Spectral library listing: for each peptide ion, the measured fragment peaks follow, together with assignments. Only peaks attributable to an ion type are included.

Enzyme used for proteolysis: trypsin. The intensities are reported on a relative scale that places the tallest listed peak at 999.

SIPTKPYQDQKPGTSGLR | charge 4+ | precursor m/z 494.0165
136.075 76 imm Y
155.081 30 internal PG
173.127 999 a2
175.118 50 y1
199.108 79 internal PT
212.139 35 internal TK-18
230.150 110 internal TK
233.129 31 internal PY-28
244.092 27 internal QD
261.122 31 internal PY
327.204 43 internal PTK
432.256 48 y4
504.209 92 internal PYQD
533.302 27 y5
669.368 46 y7-18
687.378 917 y7
715.361 98 y13-17^2
760.360 112 internal PYQDQK
815.477 70 y8
926.513 62 y9-17
943.531 50 y9
1058.562 44 y10
1186.622 121 y11
1349.682 79 y12
1446.733 865 y13
1574.830 132 y14
1675.875 71 y15
1772.926 221 y16
Est. probability: 0.99

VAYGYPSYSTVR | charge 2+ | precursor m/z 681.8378
136.076 372 imm Y
143.118 78 a2
171.113 70 b2
175.119 35 y1
193.098 19 internal YG-28
221.092 47 internal YG
292.130 46 internal AYG
384.155 37 internal YGY
391.198 60 b4
455.196 15 internal AYGY
462.268 22 y4
625.328 33 y5
712.364 65 y6
791.401 46 y7-18
809.415 999 y7
972.476 25 y8
1029.500 286 y9
1192.566 166 y10
1263.605 42 y11
Est. probability: 0.99

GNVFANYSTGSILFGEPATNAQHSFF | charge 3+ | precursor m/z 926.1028
102.055 137 imm E
110.071 214 imm H
120.081 860 imm F
136.076 202 imm Y
166.086 93 y1
172.072 411 b2
271.141 234 b3
334.140 93 internal FGE
537.245 207 y4
551.259 126 y10-18^2
583.286 124 internal PATNAQ
647.293 130 y5-18
665.312 118 y5
736.345 104 y6
749.326 157 b7-17
766.347 134 b7
850.403 143 y7
936.431 184 b9-18
951.437 168 y8
954.440 141 b9
1022.476 124 y9
1080.482 127 b11-18
1098.496 115 b11
1101.514 171 y10-18
1119.523 999 y10
1193.577 101 b12-18
1305.595 234 y12
1452.667 86 y13
Est. probability: 0.99

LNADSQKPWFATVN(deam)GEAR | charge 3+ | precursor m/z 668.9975
120.081 364 imm F
159.092 190 imm W
211.112 156 b2-17
228.136 397 b2
246.160 203 y2
432.220 429 y4
501.239 120 b5
547.248 764 y5
646.315 353 y6
747.364 401 y7
818.406 405 y8
965.469 228 y9
1023.501 167 b9-17
1151.563 130 y10
1230.607 95 y11-18
1248.601 999 y11
1376.706 121 y12
1777.858 209 y16
1891.914 177 y17
Est. probability: 0.99